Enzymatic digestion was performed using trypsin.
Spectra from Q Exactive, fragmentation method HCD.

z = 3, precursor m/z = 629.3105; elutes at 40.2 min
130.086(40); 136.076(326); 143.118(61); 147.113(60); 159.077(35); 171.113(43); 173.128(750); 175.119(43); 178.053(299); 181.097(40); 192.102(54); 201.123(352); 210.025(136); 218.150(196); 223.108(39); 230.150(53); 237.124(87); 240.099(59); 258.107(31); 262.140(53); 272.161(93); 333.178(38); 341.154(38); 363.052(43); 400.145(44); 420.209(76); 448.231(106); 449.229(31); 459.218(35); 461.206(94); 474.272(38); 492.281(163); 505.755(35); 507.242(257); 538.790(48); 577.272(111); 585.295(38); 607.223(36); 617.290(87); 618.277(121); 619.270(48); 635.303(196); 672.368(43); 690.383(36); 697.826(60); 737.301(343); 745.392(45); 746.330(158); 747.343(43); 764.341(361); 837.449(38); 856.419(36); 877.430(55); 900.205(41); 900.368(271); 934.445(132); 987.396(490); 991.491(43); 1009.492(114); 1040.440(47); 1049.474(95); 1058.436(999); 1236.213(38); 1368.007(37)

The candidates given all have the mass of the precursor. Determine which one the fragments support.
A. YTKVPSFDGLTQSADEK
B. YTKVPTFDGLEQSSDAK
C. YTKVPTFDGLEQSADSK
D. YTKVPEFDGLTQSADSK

The answer is B, YTKVPTFDGLEQSSDAK.

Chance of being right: 0.99
Assignments: 147.113 -> y1, 218.150 -> y2, 333.178 -> y3, 420.209 -> y4, 507.242 -> y5, 635.303 -> y6, 764.341 -> y7, 877.430 -> y8, 934.445 -> y9, 1049.474 -> y10, 697.826 -> y13^2, 492.281 -> b4, 690.383 -> b6, 837.449 -> b7, 1009.492 -> b9, 130.086 -> y1-NH3, 201.123 -> y2-NH3, 617.290 -> y6-H2O, 618.277 -> y6-NH3, 746.330 -> y7-H2O, 459.218 -> y9-NH3^2, 474.272 -> b4-H2O, 672.368 -> b6-H2O, 991.491 -> b9-H2O, 237.124 -> a2, 461.206 -> PTFD internal, 136.076 -> immonium Y